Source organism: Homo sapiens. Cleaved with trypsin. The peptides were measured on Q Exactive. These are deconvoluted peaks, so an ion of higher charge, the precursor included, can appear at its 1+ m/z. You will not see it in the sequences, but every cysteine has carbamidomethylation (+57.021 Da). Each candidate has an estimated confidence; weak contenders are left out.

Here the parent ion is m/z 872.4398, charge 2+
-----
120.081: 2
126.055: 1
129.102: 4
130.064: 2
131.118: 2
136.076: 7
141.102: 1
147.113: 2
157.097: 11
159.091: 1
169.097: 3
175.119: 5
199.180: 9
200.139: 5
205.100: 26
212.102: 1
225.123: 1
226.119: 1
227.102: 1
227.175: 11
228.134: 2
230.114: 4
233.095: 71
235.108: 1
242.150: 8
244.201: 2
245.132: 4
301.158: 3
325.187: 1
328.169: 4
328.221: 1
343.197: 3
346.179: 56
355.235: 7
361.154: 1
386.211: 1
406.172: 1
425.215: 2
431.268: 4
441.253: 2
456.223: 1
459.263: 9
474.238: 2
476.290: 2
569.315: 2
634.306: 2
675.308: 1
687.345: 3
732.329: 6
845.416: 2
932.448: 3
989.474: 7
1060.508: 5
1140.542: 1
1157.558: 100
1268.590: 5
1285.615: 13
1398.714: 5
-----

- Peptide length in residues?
  16 residues in total.

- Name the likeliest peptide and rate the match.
  - TMLLQPAGSLGSYSYR 0.99

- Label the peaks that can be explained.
  imm. Y = 136.076 | internal PA-CO = 141.102 | internal PA = 169.097 | y_1 = 175.119 | internal LL-CO = 199.180 | a_2 = 205.100 | internal QP = 226.119 | internal LL = 227.175 | b_2 = 233.095 | internal LQ = 242.150 | internal ML = 245.132 | b_3-H2O = 328.169 | b_3 = 346.179 | internal LLQ = 355.235 | y_3 = 425.215 | a_4 = 431.268 | b_4-H2O = 441.253 | b_4 = 459.263 | b_5-H2O = 569.315 | y_12-H2O²⁺ = 634.306 | y_5 = 675.308 | y_6 = 732.329 | y_7 = 845.416 | y_8 = 932.448 | y_9 = 989.474 | y_10 = 1060.508 | y_11-NH3 = 1140.542 | y_11 = 1157.558 | y_12-NH3 = 1268.590 | y_12 = 1285.615

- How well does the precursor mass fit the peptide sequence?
  The theoretical value, m/z 872.4404, yields a relative error of -0.6 ppm.

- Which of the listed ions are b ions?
  b2, b3 and b4.

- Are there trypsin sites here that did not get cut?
  No missed sites.

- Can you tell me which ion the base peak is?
  Peak m/z 1157.558 -> y_11: the last 11 residues (PAGSLGSYSYR), charge 1+.